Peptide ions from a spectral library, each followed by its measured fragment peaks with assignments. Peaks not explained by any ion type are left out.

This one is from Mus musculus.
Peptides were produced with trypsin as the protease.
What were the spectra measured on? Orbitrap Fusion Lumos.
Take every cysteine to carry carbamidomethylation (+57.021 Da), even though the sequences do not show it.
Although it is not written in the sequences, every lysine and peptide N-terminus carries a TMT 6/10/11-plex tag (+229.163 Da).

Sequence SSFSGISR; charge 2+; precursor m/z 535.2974
120.081/70 [imm F]  158.093/253 [y1-NH3]  175.119/635 [y1]  230.171/819 [cleaved tag]  235.108/34 [SF internal]  245.125/243 [y2-NH3]  258.145/38 [SGI internal]  262.152/74 [y2]  289.208/106 [a1]  317.203/157 [b1]
376.240/60 [a2]  404.235/169 [b2]  432.257/62 [y4]  519.290/85 [y5]  523.309/114 [a3]  526.291/239 [prec-H2O++]  551.304/177 [b3]  610.341/57 [a4]  620.326/55 [b4-H2O]  638.336/229 [b4]
666.358/75 [y6]  667.362/136 [a5]  677.347/115 [b5-H2O]  695.357/999 [b5]  753.390/154 [y7]  780.446/215 [a6]  808.441/181 [b6]  895.465/65 [b7]
Posterior probability: 0.99

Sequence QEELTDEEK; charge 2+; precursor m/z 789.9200
230.171/999 [cleaved tag]  330.235/134 [a1]  358.230/293 [b1]  376.276/244 [y1]  459.276/78 [a2]  487.272/347 [b2]  505.318/131 [y2]  588.320/161 [a3]  616.315/473 [b3]  634.362/307 [y3]
701.406/103 [a4]  729.398/215 [b4]  850.436/299 [y5]  945.473/288 [b6]  963.521/114 [y6]  1074.517/130 [b7]  1092.561/78 [y7]
Posterior probability: 0.99

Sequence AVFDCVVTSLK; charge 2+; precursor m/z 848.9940
120.081/229 [imm F]  133.043/32 [imm C(cam)]  230.171/999 [cleaved tag]  273.213/136 [a1]  301.208/305 [b1]  372.282/65 [a2]  376.277/319 [y1]  400.277/198 [b2]  423.135/26 [FDC internal]  489.361/75 [y2]
547.346/60 [b3]  576.393/84 [y3]  662.373/180 [b4]  677.441/113 [y4]  776.510/79 [y5]  794.408/54 [a5]  822.404/152 [b5]  893.477/55 [a6]  921.472/92 [b6]  1020.536/31 [b7]
1035.608/35 [y7]  1103.580/22 [b8-H2O]
Posterior probability: 0.99

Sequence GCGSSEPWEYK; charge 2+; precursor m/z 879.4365
136.076/48 [imm Y]  230.171/999 [cleaved tag]  287.192/67 [b1]  376.277/394 [y1]  413.183/56 [EPW internal]  419.228/59 [a2]  504.245/35 [b3]  539.340/394 [y2]  591.278/112 [b4]  650.316/92 [a5]
668.383/40 [y3]  678.310/112 [b5]  779.357/147 [a6]  807.352/304 [b6]  854.462/37 [y4]  904.405/40 [b7]  951.515/153 [y5]  1219.527/41 [b9]
Posterior probability: 0.98

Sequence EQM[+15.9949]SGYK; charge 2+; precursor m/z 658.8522
230.171/860 [cleaved tag]  331.218/137 [a1]  359.213/290 [b1]  376.276/215 [y1]  459.277/176 [a2]  487.272/166 [b2]  539.340/74 [y2]  570.309/48 [b3-CH4SO]  596.362/168 [y3]  626.851/999 [prec-CH4SO++]
683.393/211 [y4]  714.362/85 [b5-CH4SO]  766.430/145 [y5-CH4SO]  877.421/43 [b6-CH4SO]  894.487/88 [y6-CH4SO]
Posterior probability: 0.99

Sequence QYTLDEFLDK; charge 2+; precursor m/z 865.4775
120.081/89 [imm F]  136.076/69 [imm Y]  197.129/43 [TL-H2O internal]  215.140/20 [TL internal]  229.119/25 [LD internal]  230.171/999 [cleaved tag]  245.077/43 [DE internal]  330.235/243 [a1]  358.230/438 [b1]  376.277/616 [y1]
491.303/130 [y2]  493.298/82 [a2]  521.293/170 [b2]  594.346/44 [a3]  604.329/33 [b3-H2O]  604.388/69 [y3]  622.341/166 [b3]  707.432/34 [a4]  735.425/52 [b4]  751.456/72 [y4]
833.427/25 [b5-NH3]  850.452/219 [b5]  862.487/21 [y5-H2O]  880.499/59 [y5]  951.498/24 [a6]  979.494/117 [b6]  995.524/54 [y6]  1098.565/26 [a7]  1108.606/23 [y7]  1126.562/27 [b7]
1354.680/23 [b9]  1355.680/38 [b9 iso1]  1372.714/20 [y9]  1373.719/23 [y9 iso1]
Posterior probability: 0.99